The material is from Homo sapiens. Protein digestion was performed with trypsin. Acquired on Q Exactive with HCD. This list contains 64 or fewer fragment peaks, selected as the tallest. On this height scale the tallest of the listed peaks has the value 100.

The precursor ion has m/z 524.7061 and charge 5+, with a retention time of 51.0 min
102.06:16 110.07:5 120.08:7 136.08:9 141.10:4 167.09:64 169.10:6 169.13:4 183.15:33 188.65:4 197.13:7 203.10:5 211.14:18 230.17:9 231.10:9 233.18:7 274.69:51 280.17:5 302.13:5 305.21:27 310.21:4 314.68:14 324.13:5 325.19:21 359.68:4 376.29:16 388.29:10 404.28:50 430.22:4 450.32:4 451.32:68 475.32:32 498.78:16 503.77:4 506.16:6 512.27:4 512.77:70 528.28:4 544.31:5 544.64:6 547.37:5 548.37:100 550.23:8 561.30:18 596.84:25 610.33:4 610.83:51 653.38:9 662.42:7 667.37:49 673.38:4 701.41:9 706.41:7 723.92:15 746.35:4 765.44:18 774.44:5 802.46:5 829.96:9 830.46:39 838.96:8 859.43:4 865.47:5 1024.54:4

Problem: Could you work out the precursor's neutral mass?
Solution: Using (m/z − 1.00728) × 5, the mass is 2618.494 Da.

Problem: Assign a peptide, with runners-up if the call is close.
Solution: [TMTpro]-VAPEEH[Carbamidomethyl]PVLLTEAPLNPK[TMTpro] (0.90)

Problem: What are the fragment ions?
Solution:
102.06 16 imm E
110.07 5 imm H
120.08 7 unknown
136.08 9 unknown
141.10 4 int AP-CO
167.09 64 unknown
169.10 6 int AP
169.13 4 int PV-CO
183.15 33 int PL-CO
188.65 4 unknown
197.13 7 int PV
203.10 5 int TE-CO
211.14 18 int PL
230.17 9 unknown
231.10 9 int TE
233.18 7 unknown
274.69 51 y2 2+
280.17 5 unknown
302.13 5 int TEA
305.21 27 whole tag
310.21 4 int PVL
314.68 14 unknown
324.13 5 int EH[Carbamidomethyl]
325.19 21 int PLN
359.68 4 unknown
376.29 16 a1
388.29 10 unknown
404.28 50 b1
430.22 4 unknown
450.32 4 unknown
451.32 68 y1
475.32 32 b2
498.78 16 unknown
503.77 4 b6-H2O 2+
506.16 6 unknown
512.27 4 unknown
512.77 70 b6 2+
528.28 4 unknown
544.31 5 unknown
544.64 6 unknown
547.37 5 unknown
548.37 100 y2
550.23 8 int PEEH[Carbamidomethyl]
561.30 18 b7 2+
596.84 25 unknown
610.33 4 unknown
610.83 51 b8 2+
653.38 9 unknown
662.42 7 y3
667.37 49 b9 2+
673.38 4 unknown
701.41 9 b4
706.41 7 unknown
723.92 15 b10 2+
746.35 4 int PEEH[Carbamidomethyl]PV
765.44 18 b11-H2O 2+
774.44 5 b11 2+
802.46 5 a5
829.96 9 b12-H2O 2+
830.46 39 b5
838.96 8 b12 2+
859.43 4 unknown
865.47 5 b13-H2O 2+
1024.54 4 b6

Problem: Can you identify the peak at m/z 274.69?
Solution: m/z 274.69 = y2 2+; the last 2 residues (PK), charge 2+.